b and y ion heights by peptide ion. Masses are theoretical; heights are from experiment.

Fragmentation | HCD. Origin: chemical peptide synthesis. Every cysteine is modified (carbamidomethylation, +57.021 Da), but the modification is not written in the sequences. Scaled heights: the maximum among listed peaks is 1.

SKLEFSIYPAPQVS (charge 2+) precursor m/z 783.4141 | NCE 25
<pre>
205.118 0.200 [y2]
216.134 0.050 [b2]
430.230 1.000 [y4]
458.261 0.100 [b4]
501.267 0.100 [y5]
598.320 0.700 [y6]
605.329 0.150 [b5]
617.329 0.100 [b11^2]
681.359 0.300 [b12^2]
692.361 0.100 [b6]
730.893 0.350 [b13^2]
761.383 0.600 [y7]
805.445 0.500 [b7]
968.509 0.650 [b8]
1136.599 0.950 [b10]
1361.710 0.200 [b12]
</pre>

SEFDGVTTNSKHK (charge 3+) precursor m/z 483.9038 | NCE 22
<pre>
217.082 0.250 [b2]
284.172 0.010 [y2]
364.150 0.020 [b3]
408.222 0.020 [y7^2]
486.267 0.080 [y9^2]
543.781 0.140 [y10^2]
617.315 1.000 [y11^2]
681.836 0.040 [y12^2]
815.437 0.020 [y7]
</pre>

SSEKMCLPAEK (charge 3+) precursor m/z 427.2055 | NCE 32
<pre>
147.113 0.210 [y1]
175.071 0.130 [b2]
222.626 0.150 [y4^2]
276.155 0.200 [y2]
304.114 0.020 [b3]
347.193 0.220 [y3]
359.184 0.010 [y6^2]
362.144 0.020 [b6^2]
432.209 0.040 [b4]
444.245 1.000 [y4]
488.751 0.120 [y8^2]
553.273 0.020 [y9^2]
557.329 0.090 [y5]
563.249 0.090 [b5]
596.789 0.070 [y10^2]
717.360 0.130 [y6]
723.280 0.160 [b6]
836.364 0.020 [b7]
848.400 0.160 [y7]
976.495 0.030 [y8]
</pre>